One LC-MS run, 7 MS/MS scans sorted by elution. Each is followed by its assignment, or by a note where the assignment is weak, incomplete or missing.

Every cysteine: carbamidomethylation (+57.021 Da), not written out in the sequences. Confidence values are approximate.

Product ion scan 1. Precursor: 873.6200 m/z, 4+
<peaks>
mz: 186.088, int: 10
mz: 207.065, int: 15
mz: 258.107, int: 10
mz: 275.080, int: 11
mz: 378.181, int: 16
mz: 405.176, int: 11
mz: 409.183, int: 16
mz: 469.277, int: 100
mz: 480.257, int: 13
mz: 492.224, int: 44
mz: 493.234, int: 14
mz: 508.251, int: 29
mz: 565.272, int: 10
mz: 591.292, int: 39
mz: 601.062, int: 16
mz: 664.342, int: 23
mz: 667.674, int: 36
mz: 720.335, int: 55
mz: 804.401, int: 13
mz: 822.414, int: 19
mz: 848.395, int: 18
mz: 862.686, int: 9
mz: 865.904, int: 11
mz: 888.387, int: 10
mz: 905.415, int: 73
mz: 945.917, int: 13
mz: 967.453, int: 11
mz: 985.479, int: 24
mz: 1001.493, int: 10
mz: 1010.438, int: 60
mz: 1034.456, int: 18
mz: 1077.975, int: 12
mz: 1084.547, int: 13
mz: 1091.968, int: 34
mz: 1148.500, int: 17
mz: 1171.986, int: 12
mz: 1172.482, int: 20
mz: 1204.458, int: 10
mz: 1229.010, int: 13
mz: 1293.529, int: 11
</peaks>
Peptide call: VGDHVGVGTYVNSCRECEYCNEGQEVNCAK picked at isotope +1
Estimated confidence: confident
Not ruled out: none in contention
Modified residues: only the fixed ones | Molecular formula: C140H216N44O53S4 | Calculated mass: 3489.4442 Da
Peak assignments:
- y3, 378.181
- y4, 492.224
- y5, 591.292
- y6, 720.335
- y7, 848.395
- y8, 905.415
- y9, 1034.456
- y10, 1148.500
- b4, 409.183
- b5, 508.251
- b6, 565.272
- b7, 664.342
- b9, 822.414
- b10, 985.479
- b11, 1084.547
- b16++, 865.904
- b17++, 945.917
- b18++, 1010.438
- b19++, 1091.968
- b20++, 1171.986
- b21++, 1229.010
- b22++, 1293.529
- b22+++, 862.686
- y8-NH3, 888.387
- b9-H2O, 804.401
- a5, 480.257
- internal GQ, 186.088
- internal QE, 258.107
- internal CN, 275.080
- b20++ iso1, 1172.482

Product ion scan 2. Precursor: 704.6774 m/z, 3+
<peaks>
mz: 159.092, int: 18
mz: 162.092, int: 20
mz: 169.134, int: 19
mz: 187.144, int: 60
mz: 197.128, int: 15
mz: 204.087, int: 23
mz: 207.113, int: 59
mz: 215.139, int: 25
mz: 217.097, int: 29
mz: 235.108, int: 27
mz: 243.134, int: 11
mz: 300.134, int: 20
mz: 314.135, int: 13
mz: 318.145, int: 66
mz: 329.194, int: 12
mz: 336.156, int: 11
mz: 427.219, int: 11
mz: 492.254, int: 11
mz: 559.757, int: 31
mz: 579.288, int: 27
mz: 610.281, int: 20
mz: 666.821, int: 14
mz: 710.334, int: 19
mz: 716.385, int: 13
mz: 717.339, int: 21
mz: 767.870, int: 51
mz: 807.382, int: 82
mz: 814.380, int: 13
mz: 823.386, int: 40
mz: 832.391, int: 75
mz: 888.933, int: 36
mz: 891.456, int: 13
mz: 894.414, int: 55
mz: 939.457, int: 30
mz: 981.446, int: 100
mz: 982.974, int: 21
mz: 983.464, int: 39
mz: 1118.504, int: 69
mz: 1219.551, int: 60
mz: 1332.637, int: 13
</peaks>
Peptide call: FSTIETTLTHSSPMSYGRP
Estimated confidence: confident
Not ruled out: none in contention
Modified residues: none | Molecular formula: C92H142N24O31S | Calculated mass: 2110.9994 Da | Mass error: +5.2 ppm | Cleavage: one end was not made by the enzyme
Peak assignments:
- y3, 329.194
- y4, 492.254
- y5, 579.288
- y6, 710.334
- y7, 807.382
- y8, 894.414
- y9, 981.446
- y10, 1118.504
- y10++, 559.757
- y11, 1219.551
- y11++, 610.281
- y12, 1332.637
- y12++, 666.821
- y13++, 717.339
- y14++, 767.870
- y15++, 832.391
- y16++, 888.933
- y17++, 939.457
- y18++, 982.974
- b2, 235.108
- b3, 336.156
- y15-H2O++, 823.386
- b2-H2O, 217.097
- b3-H2O, 318.145
- a2, 207.113
- internal TI-CO, 187.144
- internal TI-H2O, 197.128
- internal TI, 215.139
- internal IE, 243.134

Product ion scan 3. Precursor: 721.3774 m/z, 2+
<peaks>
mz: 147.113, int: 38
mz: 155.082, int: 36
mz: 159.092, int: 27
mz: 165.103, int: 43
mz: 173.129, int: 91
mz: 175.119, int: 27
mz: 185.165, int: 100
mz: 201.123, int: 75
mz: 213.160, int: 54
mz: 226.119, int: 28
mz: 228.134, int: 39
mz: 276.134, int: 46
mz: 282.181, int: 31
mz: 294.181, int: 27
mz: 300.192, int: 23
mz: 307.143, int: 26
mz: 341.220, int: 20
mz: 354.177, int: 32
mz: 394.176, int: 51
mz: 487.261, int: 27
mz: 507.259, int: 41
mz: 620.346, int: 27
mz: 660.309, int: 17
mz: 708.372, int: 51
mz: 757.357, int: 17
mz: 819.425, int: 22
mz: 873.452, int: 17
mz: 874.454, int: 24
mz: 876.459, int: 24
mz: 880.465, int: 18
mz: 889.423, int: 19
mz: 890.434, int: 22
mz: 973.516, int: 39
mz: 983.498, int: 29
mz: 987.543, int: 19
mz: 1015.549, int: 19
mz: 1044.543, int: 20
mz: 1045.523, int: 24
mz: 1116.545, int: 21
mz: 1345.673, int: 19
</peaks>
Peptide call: PGNSAGTVTAYYLK
Estimated confidence: unlikely
Not ruled out: none in contention
Peak assignments:
- y1, 147.113
- y9, 1015.549
- b2, 155.082

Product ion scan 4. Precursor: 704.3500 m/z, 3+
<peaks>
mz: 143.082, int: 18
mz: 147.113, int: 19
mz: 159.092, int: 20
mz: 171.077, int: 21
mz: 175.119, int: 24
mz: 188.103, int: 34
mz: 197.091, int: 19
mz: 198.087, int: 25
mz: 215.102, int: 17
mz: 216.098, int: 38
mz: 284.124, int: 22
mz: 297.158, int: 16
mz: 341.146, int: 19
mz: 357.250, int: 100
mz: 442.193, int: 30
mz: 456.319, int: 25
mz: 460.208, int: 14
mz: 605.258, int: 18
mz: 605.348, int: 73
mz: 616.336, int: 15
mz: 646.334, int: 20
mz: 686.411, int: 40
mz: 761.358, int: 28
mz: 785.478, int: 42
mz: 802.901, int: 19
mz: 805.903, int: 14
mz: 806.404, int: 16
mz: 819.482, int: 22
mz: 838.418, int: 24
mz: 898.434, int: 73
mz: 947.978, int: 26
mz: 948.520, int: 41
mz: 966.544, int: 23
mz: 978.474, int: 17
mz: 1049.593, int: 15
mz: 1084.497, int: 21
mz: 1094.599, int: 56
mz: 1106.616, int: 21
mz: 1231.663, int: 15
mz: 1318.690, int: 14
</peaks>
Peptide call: NTVGQYESHGAFTLPGLYR picked at isotope +1
Estimated confidence: confident
Not ruled out: none in contention
Modified residues: none | Molecular formula: C95H140N26O29 | Calculated mass: 2109.0280 Da
Peak assignments:
- y1, 175.119
- y5, 605.348
- y7, 819.482
- y8, 966.544
- y10, 1094.599
- y11, 1231.663
- y11++, 616.336
- y12, 1318.690
- y14++, 805.903
- y16++, 898.434
- y17++, 947.978
- b2, 216.098
- y8-H2O, 948.520
- b2-H2O, 198.087
- b3-H2O, 297.158
- a2, 188.103
- y14++ iso1, 806.404

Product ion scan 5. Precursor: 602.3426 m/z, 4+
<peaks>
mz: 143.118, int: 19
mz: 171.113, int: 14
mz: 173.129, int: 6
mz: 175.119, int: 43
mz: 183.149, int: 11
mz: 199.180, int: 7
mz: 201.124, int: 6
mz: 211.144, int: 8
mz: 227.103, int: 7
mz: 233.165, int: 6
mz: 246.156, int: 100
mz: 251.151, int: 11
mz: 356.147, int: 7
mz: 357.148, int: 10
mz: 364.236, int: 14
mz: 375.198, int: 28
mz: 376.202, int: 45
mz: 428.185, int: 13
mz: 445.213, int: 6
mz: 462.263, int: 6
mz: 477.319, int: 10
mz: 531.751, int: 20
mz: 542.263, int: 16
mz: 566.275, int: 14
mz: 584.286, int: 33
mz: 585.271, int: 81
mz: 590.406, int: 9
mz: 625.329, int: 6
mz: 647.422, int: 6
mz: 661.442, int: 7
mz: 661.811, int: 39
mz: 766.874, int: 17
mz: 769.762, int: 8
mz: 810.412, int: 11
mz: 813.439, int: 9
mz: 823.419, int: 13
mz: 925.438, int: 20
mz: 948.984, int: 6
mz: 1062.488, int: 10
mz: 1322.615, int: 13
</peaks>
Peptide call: VALLLHLLPLPYHDNAYVTSR picked at isotope +1
Estimated confidence: possible
Not ruled out: none in contention
Peak assignments:
- y1, 175.119
- y4, 462.263
- y5, 625.329
- y7, 810.412
- y8, 925.438
- y9, 1062.488
- y9++, 531.751
- y11, 1322.615
- y11++, 661.811
- y13++, 766.874
- y14++, 823.419
- b2, 171.113
- b6, 647.422
- a2, 143.118
- internal LLH, 364.236
- internal LLLH, 477.319

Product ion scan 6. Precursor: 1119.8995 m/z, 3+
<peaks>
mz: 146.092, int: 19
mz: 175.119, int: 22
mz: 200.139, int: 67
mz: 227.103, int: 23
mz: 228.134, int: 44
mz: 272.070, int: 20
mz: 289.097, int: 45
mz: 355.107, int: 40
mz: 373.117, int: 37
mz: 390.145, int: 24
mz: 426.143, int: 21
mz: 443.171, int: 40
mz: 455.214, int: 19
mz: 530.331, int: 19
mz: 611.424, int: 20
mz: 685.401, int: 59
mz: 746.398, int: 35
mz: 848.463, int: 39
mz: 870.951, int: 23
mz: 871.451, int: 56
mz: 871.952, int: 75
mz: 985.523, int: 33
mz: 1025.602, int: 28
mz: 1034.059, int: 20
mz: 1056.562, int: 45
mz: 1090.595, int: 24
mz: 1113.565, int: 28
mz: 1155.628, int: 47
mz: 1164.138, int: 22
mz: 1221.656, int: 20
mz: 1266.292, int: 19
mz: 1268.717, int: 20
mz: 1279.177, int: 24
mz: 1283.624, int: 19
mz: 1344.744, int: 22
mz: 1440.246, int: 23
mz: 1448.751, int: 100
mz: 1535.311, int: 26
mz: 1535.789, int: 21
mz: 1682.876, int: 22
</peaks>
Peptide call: QCTAPELDDFLTLAVYNHIVAHYPINVSR picked at isotope +1
Estimated confidence: confident
Not ruled out: none in contention
Modified residues: only the fixed ones | Molecular formula: C151H230N40O45S | Calculated mass: 3355.6659 Da
Peak assignments:
- y1, 175.119
- y6, 685.401
- y7, 848.463
- y8, 985.523
- y9, 1056.562
- y10, 1155.628
- y11, 1268.717
- y14, 1682.876
- y18++, 1034.059
- y19++, 1090.595
- y20++, 1164.138
- y21++, 1221.656
- y22++, 1279.177
- y25++, 1448.751
- b2, 289.097
- b3, 390.145
- y25-NH3++, 1440.246
- b2-NH3, 272.070
- b3-NH3, 373.117
- b4-H2O, 443.171
- prec-H2O+++, 1113.565
- internal IN-CO, 200.139
- internal PE, 227.103
- internal IN, 228.134
- internal PELD, 455.214

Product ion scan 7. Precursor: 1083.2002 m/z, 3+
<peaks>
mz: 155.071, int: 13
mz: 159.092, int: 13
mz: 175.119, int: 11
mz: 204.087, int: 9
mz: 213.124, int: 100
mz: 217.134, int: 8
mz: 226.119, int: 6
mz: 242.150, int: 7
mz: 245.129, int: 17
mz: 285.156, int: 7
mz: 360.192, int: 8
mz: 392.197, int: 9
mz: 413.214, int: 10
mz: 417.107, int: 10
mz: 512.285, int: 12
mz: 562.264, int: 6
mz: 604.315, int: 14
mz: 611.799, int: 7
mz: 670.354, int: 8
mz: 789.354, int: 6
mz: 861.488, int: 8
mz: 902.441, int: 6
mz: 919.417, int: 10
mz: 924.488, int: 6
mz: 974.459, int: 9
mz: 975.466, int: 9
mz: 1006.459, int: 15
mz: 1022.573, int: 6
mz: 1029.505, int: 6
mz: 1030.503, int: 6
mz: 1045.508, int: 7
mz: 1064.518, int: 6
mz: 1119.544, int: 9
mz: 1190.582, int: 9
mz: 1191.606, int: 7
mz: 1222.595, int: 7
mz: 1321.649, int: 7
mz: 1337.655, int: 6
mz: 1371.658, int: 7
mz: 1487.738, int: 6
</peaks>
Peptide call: LTGHSHFVEDVVLSSDGQFALSGSWDGELR picked at isotope +2
Estimated confidence: probable
Not ruled out: none in contention
Modified residues: none | Molecular formula: C143H213N39O48 | Calculated mass: 3244.5425 Da
Peak assignments:
- y1, 175.119
- y8, 919.417
- y9, 1006.459
- y10, 1119.544
- y11, 1190.582
- y12, 1337.655
- b10++, 562.264
- b11, 1222.595
- b11++, 611.799
- b12, 1321.649
- imm(W), 159.092

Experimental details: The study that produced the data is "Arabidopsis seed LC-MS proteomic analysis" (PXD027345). Derived from Arabidopsis thaliana. Sample details: strain: Columbia-0; material: germinating seeds; genotype: wild type; extract: total protein, chloroform/methanol precipitation, tryptic digest. Protease used: trypsin. Fragment spectra were generated by HCD and measured on Q Exactive HF.